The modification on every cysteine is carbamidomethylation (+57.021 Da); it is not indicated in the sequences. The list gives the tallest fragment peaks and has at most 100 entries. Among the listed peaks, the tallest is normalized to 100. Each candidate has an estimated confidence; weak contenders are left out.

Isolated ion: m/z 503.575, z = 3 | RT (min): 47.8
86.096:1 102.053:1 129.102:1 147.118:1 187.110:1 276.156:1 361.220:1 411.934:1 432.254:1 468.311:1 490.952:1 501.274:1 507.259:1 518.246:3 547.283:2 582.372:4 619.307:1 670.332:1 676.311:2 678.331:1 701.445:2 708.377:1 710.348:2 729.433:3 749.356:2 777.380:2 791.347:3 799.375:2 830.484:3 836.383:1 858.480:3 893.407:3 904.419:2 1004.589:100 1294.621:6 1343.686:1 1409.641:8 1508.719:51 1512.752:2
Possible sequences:
1. AHQGLYEYDAVSR (prob. 90%)
PTMs: none
Formula: C66H97N19O22
Share of listed intensity explained: 27%
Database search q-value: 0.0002
Order taken from the database: A1-Y6, V11-R13
Marked peaks:
- 86.096: imm L/I
- 361.220: y3
- 432.254: y4
- 547.283: y5
- 670.332: b6
- 710.348: y6
- 799.375: b7
- 1508.719: parent

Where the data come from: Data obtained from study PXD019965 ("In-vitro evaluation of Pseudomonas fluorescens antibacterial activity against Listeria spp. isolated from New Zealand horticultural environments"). Source species: Pseudomonas fluorescens. The protease here was trypsin. Instrument | TripleTOF 6600.